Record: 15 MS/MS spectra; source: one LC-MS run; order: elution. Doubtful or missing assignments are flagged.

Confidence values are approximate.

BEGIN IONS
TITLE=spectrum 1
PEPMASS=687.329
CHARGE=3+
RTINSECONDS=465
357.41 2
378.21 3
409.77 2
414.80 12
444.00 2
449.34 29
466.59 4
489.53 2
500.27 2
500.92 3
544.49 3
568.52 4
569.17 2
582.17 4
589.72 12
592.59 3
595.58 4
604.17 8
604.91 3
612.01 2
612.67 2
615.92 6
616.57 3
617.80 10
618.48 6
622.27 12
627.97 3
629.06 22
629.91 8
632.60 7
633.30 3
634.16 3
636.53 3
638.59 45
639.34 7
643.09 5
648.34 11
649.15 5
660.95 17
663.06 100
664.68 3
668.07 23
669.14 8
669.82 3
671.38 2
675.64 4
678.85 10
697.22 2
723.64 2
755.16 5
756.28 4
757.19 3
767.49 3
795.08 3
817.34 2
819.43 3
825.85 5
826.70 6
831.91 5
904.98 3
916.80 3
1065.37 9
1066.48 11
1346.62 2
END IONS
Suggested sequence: [+229.1629]-TERPDS[+79.9663]PAAAPGSGGAPGR
Est. probability: 0.90
Other possibilities: -
Monoisotopic mass: 2058.9687 Da
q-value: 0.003
Taxon: Homo sapiens
Fragment assignments: 755.16 y9; 378.21 y9^2; 616.57 y14^2; 414.80 b5^2; 617.80 b9^2; 604.17 b10-H3PO4^2; 817.34 b16-H3PO4^2; 449.34 y11^2 or b6-H3PO4^2; 1065.37 y13 or b8-H3PO4

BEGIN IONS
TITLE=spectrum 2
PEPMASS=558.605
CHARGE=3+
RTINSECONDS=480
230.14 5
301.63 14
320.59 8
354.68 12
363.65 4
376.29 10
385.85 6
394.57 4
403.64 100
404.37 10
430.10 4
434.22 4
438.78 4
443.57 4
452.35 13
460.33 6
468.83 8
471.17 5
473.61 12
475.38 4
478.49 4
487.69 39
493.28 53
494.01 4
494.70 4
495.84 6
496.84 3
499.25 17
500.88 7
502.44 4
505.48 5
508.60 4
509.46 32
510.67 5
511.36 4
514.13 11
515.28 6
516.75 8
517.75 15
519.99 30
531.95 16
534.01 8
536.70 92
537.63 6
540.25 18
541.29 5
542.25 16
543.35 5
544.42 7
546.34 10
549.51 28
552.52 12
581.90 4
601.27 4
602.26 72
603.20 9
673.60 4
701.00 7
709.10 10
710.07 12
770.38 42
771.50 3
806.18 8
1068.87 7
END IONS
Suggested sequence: [+229.1629]-SRS[+79.9663]PS[+79.9663]PAPEK[+229.1629]
Est. probability: 0.85
Other possibilities: [+229.1629]-S[+79.9663]RSPS[+79.9663]PAPEK[+229.1629] (prob. 0.15)
Monoisotopic mass: 1672.7992 Da
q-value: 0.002
Taxon: Homo sapiens
Fragment assignments (best match): 376.29 y1; 505.48 y2; 602.26 y3; 301.63 y3^2; 770.38 y5; 385.85 y5^2; 517.75 y7^2; 536.70 b7^2; 468.83 y7-H3PO4^2; 542.25 b3-H3PO4; 403.64 b5-H3PO4^2; 452.35 b6-H3PO4^2; 487.69 b7-H3PO4^2; 320.59 b3^2 or b4-H3PO4^2; 543.35 b3-H3PO4 iso1; 603.20 y3 iso1; 771.50 y5 iso1

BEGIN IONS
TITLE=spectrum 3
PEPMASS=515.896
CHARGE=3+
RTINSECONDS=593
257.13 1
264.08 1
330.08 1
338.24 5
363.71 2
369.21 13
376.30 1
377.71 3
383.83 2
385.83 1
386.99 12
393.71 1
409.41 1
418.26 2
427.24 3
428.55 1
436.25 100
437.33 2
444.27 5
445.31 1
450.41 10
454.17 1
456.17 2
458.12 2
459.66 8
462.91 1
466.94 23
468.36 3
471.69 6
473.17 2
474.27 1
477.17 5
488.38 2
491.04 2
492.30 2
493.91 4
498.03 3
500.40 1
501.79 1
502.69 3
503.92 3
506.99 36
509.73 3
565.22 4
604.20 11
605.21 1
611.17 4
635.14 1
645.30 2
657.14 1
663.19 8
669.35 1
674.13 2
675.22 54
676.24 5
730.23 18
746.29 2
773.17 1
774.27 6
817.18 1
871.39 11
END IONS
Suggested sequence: [+229.1629]-GSDDAPYS[+79.9663]PTAR
Est. probability: 0.90
Other possibilities: -
Monoisotopic mass: 1544.6711 Da
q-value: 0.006
Taxon: Homo sapiens
Fragment assignments: 444.27 y4; 611.17 y5; 774.27 y6; 871.39 y7; 436.25 y7^2; 471.69 y8^2; 604.20 b4; 675.22 b5; 468.36 b7^2; 377.71 b6-H2O^2; 502.69 b8-H3PO4^2; 386.99 b6^2 or y7-H3PO4^2; 445.31 y4 iso1; 605.21 b4 iso1

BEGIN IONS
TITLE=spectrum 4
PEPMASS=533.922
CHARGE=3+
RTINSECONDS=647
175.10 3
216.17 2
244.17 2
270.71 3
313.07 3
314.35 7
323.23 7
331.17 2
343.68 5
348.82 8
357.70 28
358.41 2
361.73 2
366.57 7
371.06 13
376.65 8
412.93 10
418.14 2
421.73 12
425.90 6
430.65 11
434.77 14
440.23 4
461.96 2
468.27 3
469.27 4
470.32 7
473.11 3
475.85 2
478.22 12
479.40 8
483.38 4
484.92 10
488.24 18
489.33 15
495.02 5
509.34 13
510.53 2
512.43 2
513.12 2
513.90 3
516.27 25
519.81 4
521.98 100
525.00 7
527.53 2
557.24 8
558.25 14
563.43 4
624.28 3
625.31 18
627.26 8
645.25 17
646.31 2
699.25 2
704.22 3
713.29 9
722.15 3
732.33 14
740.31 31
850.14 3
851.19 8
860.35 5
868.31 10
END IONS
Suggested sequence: [+229.1629]-LSQSSQDSS[+79.9663]PVR
Est. probability: 0.95
Other possibilities: [+229.1629]-LSQSSQDS[+79.9663]SPVR (prob. 0.05)
Monoisotopic mass: 1598.7504 Da
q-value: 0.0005
Taxon: Homo sapiens
Fragment assignments (best match): 175.10 y1; 625.31 y5; 740.31 y6; 868.31 y7; 434.77 y7^2; 478.22 y8^2; 521.98 y9^2; 558.25 b3; 645.25 b4; 732.33 b5; 860.35 b6; 430.65 b6^2; 488.24 b7^2; 713.29 b11^2; 440.23 y4-H3PO4; 627.26 b4-H2O; 421.73 b6-H2O^2; 371.06 y3 or y6^2; 646.31 b4 iso1

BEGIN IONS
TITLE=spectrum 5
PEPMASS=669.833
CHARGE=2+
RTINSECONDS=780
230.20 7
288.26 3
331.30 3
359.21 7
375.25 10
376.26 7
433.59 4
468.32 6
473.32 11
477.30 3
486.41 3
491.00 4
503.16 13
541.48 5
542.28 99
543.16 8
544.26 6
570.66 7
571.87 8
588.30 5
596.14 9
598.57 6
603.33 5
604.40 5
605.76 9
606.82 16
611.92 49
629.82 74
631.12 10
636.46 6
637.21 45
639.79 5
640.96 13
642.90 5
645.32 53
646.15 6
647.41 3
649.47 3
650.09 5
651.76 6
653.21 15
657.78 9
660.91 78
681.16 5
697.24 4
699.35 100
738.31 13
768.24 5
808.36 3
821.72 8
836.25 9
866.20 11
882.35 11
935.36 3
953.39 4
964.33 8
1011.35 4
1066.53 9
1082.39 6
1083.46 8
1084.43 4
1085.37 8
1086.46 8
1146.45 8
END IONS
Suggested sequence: [+229.1629]-ENS[+79.9663]PVQSIR
Est. probability: 0.99
Other possibilities: -
Monoisotopic mass: 1337.6543 Da
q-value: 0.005
Taxon: Homo sapiens
Fragment assignments: 288.26 y2; 375.25 y3; 503.16 y4; 699.35 y6; 866.20 y7; 359.21 b1; 473.32 b2; 836.25 b5; 964.33 b6; 768.24 y7-H3PO4; 882.35 y8-H3PO4; 542.28 b3-H3PO4; 738.31 b5-H3PO4; 953.39 b7-H3PO4; 1066.53 b8-H3PO4; 1146.45 b8-H2O; 611.92 a3; 808.36 a5; 660.91 prec-H2O^2; 543.16 b3-H3PO4 iso1

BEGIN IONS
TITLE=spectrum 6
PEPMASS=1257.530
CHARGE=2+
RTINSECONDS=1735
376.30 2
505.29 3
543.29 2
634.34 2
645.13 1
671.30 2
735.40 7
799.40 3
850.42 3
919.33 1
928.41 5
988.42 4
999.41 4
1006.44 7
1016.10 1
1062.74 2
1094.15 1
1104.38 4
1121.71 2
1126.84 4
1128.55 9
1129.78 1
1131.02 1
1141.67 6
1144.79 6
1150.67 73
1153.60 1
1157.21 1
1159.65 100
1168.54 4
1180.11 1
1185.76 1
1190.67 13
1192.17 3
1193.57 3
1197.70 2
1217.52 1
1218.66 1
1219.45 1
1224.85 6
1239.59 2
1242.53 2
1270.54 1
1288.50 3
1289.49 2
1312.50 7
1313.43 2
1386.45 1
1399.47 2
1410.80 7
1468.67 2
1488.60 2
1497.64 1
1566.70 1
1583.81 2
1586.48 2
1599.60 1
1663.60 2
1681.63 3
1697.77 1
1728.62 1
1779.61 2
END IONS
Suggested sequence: [+229.1629]-ALEQQEAES[+79.9663]DSS[+79.9663]DTEEK[+229.1629]
Est. probability: 0.95
Other possibilities: -
Monoisotopic mass: 2513.0501 Da
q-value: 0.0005
Taxon: Homo sapiens
Fragment assignments: 505.29 y2; 634.34 y3; 735.40 y4; 850.42 y5; 1104.38 y7; 543.29 b3; 671.30 b4; 799.40 b5; 928.41 b6; 1128.55 b8; 1779.61 b13; 1006.44 y7-H3PO4; 1288.50 y9-H3PO4; 1488.60 y11-H3PO4; 1197.70 b9-H3PO4; 1312.50 b10-H3PO4; 1566.70 b12-H3PO4; 1681.63 b13-H3PO4; 1289.49 y9-H3PO4 iso1; 1313.43 b10-H3PO4 iso1

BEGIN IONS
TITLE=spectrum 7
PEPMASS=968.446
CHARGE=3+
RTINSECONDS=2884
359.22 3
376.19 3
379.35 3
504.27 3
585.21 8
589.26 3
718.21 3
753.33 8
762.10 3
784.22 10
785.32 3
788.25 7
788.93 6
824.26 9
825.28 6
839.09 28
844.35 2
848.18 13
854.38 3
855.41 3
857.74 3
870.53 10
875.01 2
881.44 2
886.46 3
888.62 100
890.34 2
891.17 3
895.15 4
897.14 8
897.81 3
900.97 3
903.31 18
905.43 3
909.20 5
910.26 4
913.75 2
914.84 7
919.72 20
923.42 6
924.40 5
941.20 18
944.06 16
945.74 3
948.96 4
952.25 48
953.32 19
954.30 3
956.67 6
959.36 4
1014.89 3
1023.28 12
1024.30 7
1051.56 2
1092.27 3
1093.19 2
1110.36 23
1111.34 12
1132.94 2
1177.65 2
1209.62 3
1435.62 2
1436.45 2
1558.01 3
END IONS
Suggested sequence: [+229.1629]-EPEPAAGPQAEESATVSAPAPM[+15.9949]S[+79.9663]PTR
Est. probability: 0.90
Other possibilities: [+229.1629]-EPEPAAGPQAEESATVSAPAPM[+15.9949]SPT[+79.9663]R (prob. 0.10)
Monoisotopic mass: 2902.3259 Da
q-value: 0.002
Taxon: Homo sapiens
Fragment assignments (best match): 784.22 y6; 952.25 y8; 1023.28 y9; 1110.36 y10; 359.22 b1; 585.21 b3; 753.33 b5; 824.26 b6; 881.44 b7; 1177.65 b10; 1435.62 b12; 848.18 b15^2; 897.14 b16^2; 941.20 b17^2; 854.38 y8-H3PO4; 1092.27 y10-H2O; 890.34 y17-H2O^2; 788.25 b14-H2O^2; 839.09 b15-H2O^2; 888.62 b16-H2O^2; 1051.56 b20-H2O^2; 785.32 y6 iso1; 825.28 b6 iso1; 953.32 y8 iso1; 1024.30 y9 iso1; 1093.19 y10-H2O iso1; 1111.34 y10 iso1; 1436.45 b12 iso1

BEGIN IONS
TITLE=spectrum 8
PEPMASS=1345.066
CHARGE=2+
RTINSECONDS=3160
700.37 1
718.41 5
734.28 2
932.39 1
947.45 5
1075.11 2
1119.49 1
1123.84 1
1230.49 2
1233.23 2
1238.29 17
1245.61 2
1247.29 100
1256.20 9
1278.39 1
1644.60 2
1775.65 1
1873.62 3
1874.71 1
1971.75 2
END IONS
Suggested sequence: [+229.1629]-DYLLS[+79.9663]ES[+79.9663]EDEGDNDGERK[+229.1629]
Est. probability: 0.90
Other possibilities: -
Monoisotopic mass: 2688.1247 Da
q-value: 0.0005
Taxon: Homo sapiens
Fragment assignments: 718.41 y4; 947.45 y6; 1119.49 y8; 700.37 y4-H2O; 1230.49 y9-H2O; 932.39 b6-H3PO4; 1644.60 b12-H3PO4; 1873.62 b14-H3PO4; 1874.71 b14-H3PO4 iso1

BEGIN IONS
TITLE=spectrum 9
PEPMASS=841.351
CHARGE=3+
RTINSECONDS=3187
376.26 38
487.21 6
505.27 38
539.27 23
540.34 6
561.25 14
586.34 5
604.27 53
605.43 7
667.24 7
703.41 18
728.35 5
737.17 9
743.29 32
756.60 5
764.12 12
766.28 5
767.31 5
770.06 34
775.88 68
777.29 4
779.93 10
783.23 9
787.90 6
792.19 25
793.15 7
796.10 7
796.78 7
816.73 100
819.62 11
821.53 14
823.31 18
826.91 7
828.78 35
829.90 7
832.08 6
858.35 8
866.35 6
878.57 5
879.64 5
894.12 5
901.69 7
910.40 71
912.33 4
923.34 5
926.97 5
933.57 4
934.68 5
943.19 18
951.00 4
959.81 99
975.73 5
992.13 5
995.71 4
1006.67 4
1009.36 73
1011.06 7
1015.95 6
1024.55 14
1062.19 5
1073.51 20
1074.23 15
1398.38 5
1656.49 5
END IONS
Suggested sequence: [+229.1629]-TADS[+79.9663]SSS[+79.9663]EDEEEYVVEK[+229.1629]
Est. probability: 0.45
Other possibilities: [+229.1629]-TADS[+79.9663]SS[+79.9663]SEDEEEYVVEK[+229.1629] (prob. 0.20); [+229.1629]-TADS[+79.9663]S[+79.9663]SSEDEEEYVVEK[+229.1629] (prob. 0.15); [+229.1629]-T[+79.9663]ADSSSS[+79.9663]EDEEEYVVEK[+229.1629] (prob. 0.10)
Taxon: Homo sapiens
Fragment assignments (best match): 376.26 y1; 505.27 y2; 604.27 y3; 703.41 y4; 866.35 y5; 995.71 y6; 858.35 b6; 1398.38 b10; 764.12 b11^2; 1656.49 b12; 828.78 b12^2; 910.40 b13^2; 959.81 b14^2; 1009.36 b15^2; 1074.23 b16^2; 487.21 y2-H2O; 779.93 b12-H3PO4^2; 819.62 b12-H2O^2; 951.00 b14-H2O^2; 743.29 a5; 605.43 y3 iso1

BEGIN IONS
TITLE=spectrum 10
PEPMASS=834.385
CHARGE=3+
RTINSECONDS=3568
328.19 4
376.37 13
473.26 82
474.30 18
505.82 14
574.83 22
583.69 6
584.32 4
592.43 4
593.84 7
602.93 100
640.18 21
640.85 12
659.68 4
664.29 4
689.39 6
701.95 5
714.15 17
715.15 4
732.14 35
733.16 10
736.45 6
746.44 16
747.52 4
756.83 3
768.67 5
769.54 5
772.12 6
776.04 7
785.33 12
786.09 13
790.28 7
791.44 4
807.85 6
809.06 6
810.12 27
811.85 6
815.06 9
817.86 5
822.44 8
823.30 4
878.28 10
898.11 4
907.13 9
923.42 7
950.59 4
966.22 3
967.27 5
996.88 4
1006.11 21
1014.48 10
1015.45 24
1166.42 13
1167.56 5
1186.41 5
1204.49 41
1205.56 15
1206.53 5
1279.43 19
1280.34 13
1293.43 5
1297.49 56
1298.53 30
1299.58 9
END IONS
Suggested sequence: [+229.1629]-AS[+79.9663]PVGSDSSSIPDDMGSEPK[+229.1629]
Est. probability: 0.80
Other possibilities: [+229.1629]-ASPVGS[+79.9663]DSSSIPDDMGSEPK[+229.1629] (prob. 0.05)
Taxon: Homo sapiens
Fragment assignments (best match): 376.37 y1; 473.26 y2; 689.39 y4; 1204.49 y9; 602.93 y9^2; 664.29 b4; 923.42 b7; 505.82 b8^2; 1297.49 b11; 878.28 b15^2; 907.13 b16^2; 1186.41 y9-H2O; 1166.42 b10-H2O; 583.69 b10-H2O^2; 1279.43 b11-H2O; 640.18 b11-H2O^2; 1006.11 b18-H2O^2; 1014.48 b19-H3PO4^2; 746.44 y5 or y12^2; 474.30 y2 iso1; 1167.56 b10-H2O iso1; 1205.56 y9 iso1; 1280.34 b11-H2O iso1; 1298.53 b11 iso1

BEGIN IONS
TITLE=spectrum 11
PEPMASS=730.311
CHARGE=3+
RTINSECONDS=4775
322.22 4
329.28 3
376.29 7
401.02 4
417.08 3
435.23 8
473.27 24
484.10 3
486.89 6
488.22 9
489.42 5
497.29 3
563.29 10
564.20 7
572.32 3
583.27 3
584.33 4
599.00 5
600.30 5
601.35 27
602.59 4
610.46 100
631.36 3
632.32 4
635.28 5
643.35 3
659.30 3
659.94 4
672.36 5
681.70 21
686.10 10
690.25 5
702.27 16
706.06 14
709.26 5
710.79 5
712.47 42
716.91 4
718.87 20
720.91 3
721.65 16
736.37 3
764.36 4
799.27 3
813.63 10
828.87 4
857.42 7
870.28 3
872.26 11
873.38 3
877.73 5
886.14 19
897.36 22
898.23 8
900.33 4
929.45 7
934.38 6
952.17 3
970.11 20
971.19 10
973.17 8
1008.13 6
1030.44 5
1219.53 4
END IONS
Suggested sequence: [+42.0106]-AMSSGGS[+79.9663]GGGVPEQEDSVLFR
Est. probability: 0.70
Other possibilities: [+42.0106]-AMSS[+79.9663]GGSGGGVPEQEDSVLFR (prob. 0.20); [+42.0106]-AMS[+79.9663]SGGSGGGVPEQEDSVLFR (prob. 0.05)
Taxon: Homo sapiens
Fragment assignments (best match): 322.22 y2; 435.23 y3; 1219.53 y10; 610.46 y10^2; 659.94 y11^2; 716.91 y13^2; 857.42 y16^2; 886.14 y17^2; 929.45 y18^2; 973.17 y19^2; 970.11 b11; 934.38 b19^2; 601.35 y10-H2O^2; 659.30 b8-H3PO4; 872.26 b11-H3PO4; 873.38 b11-H3PO4 iso1; 971.19 b11 iso1

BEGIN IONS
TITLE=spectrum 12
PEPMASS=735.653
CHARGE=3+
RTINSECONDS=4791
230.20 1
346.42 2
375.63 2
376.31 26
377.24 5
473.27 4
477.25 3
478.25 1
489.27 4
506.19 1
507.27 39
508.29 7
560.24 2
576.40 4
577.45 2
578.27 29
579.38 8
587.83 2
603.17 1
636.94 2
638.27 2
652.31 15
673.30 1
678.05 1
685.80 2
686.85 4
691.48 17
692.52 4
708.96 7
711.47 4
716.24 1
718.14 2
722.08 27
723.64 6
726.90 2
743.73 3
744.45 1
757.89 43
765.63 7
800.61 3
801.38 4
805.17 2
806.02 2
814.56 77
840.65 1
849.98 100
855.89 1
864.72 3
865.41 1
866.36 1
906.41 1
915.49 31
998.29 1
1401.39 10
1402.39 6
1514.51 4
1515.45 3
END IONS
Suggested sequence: [+229.1629]-EY[+79.9663]DS[+79.9663]GDTDEIIAMK[+229.1629]
Est. probability: 0.85
Other possibilities: -
Monoisotopic mass: 2203.9403 Da
Taxon: Homo sapiens
Fragment assignments: 376.31 y1; 507.27 y2; 578.27 y3; 691.48 y4; 1401.39 b9; 1514.51 b10; 757.89 b10^2; 814.56 b11^2; 849.98 b12^2; 915.49 b13^2; 489.27 y2-H2O; 587.83 b8-H3PO4^2; 708.96 b10-H3PO4^2; 652.31 b9-H3PO4^2 or y10-H2O^2; 377.24 y1 iso1; 508.29 y2 iso1; 692.52 y4 iso1; 1402.39 b9 iso1; 1515.45 b10 iso1

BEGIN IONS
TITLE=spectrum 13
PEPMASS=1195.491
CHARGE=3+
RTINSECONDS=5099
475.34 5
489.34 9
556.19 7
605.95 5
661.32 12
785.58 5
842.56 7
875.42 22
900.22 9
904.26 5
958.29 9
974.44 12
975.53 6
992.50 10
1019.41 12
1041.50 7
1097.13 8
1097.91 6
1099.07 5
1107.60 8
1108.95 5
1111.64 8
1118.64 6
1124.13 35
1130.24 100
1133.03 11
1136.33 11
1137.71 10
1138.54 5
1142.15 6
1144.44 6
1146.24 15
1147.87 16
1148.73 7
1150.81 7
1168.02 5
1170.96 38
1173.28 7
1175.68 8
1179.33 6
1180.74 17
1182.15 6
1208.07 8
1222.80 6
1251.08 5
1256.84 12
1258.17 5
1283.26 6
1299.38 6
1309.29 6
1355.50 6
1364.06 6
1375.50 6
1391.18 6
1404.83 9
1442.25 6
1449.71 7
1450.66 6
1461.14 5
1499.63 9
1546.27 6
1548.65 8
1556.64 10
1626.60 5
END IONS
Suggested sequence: [+229.1629]-VTETEDDS[+79.9663]DSDS[+79.9663]DDDEDDVHVTIGDIK[+229.1629]
Est. probability: 0.55
Other possibilities: [+229.1629]-VTETEDDSDS[+79.9663]DS[+79.9663]DDDEDDVHVTIGDIK[+229.1629] (prob. 0.40)
Taxon: Homo sapiens
Fragment assignments (best match): 489.34 y2; 661.32 y4; 875.42 y6; 974.44 y7; 1111.64 y8; 605.95 y9^2; 958.29 y15^2; 1041.50 y16^2; 904.26 b6; 1019.41 b7; 1130.24 b17^2; 1355.50 b21^2; 1548.65 b25^2; 992.50 y16-H3PO4^2; 1256.84 b20-H3PO4^2; 1442.25 b24-H3PO4^2; 1499.63 b25-H3PO4^2; 900.22 y14^2 or y22-H3PO4^3; 975.53 y7 iso1

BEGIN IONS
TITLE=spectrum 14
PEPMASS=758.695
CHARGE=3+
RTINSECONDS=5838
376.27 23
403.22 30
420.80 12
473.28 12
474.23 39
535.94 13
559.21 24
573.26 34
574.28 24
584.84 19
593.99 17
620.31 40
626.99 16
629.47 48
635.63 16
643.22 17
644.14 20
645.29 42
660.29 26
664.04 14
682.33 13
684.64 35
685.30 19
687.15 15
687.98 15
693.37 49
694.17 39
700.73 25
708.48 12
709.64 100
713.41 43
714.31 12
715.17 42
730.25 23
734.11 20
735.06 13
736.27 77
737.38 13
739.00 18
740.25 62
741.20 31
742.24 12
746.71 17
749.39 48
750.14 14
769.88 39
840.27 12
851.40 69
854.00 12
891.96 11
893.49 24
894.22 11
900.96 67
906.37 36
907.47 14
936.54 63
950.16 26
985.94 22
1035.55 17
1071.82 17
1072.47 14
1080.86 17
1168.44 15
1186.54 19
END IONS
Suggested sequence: [+229.1629]-DLVDS[+79.9663]VDDAEGLYVAVER
Est. probability: 0.99
Other possibilities: -
Monoisotopic mass: 2273.0667 Da
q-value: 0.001
Taxon: Homo sapiens
Fragment assignments: 403.22 y3; 474.23 y4; 573.26 y5; 736.27 y6; 906.37 y8; 1035.55 y9; 1168.44 b8; 620.31 b9^2; 684.64 b10^2; 713.41 b11^2; 769.88 b12^2; 851.40 b13^2; 900.96 b14^2; 936.54 b15^2; 985.94 b16^2; 840.27 b6-H3PO4; 891.96 b14-H2O^2; 737.38 y6 iso1; 907.47 y8 iso1

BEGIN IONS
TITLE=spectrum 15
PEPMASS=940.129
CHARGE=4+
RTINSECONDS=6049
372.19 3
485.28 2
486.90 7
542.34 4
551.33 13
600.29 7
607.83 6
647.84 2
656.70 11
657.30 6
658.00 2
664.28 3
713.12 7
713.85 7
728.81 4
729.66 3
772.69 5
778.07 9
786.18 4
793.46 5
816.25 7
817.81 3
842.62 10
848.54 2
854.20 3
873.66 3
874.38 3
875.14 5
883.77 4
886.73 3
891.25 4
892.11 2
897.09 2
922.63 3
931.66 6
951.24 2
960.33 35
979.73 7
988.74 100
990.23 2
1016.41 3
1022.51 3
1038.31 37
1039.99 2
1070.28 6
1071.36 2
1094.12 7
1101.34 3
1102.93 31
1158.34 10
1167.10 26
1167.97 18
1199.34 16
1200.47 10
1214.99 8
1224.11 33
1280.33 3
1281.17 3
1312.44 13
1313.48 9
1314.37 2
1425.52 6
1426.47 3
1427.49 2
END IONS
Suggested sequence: [+229.1629]-EDNS[+79.9663]EGEEILEEVGGDLEEEDDHHMEFC[+57.0215]R
Est. probability: 0.90
Other possibilities: -
Monoisotopic mass: 3756.4920 Da
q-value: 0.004
Taxon: Homo sapiens
Fragment assignments: 1016.41 y7; 960.33 y15^2; 988.74 y16^2; 1038.31 y17^2; 1102.93 y18^2; 1167.10 y19^2; 1070.28 b7; 1199.34 b8; 1312.44 b9; 656.70 b9^2; 1425.52 b10; 657.30 b4-H3PO4; 786.18 b5-H3PO4; 551.33 b8-H3PO4^2; 1158.34 y19-NH3^2 or y19-H2O^2; 1071.36 b7 iso1; 1200.47 b8 iso1; 1313.48 b9 iso1; 1426.47 b10 iso1

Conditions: Taxon: Homo sapiens. Nuclear/cytosolic fractionation; LysC/trypsin digestion, TMT labelling and pooling, Fe-NTA phosphopeptide enrichment, high-pH reversed-phase fractionation (6 fractions); nanoLC on Accucore150 C18, Orbitrap Fusion Lumos, SPS-MS3 TMT. Recorded for this sample: strain: HEK293T; material: cells; extract: phosphopeptide enrichment (Fe-NTA); fraction: 2. The digestion used trypsin. Instrument: Orbitrap Fusion Lumos (fragmentation by CID). Expect fragment mass errors of up to 0.5 m/z.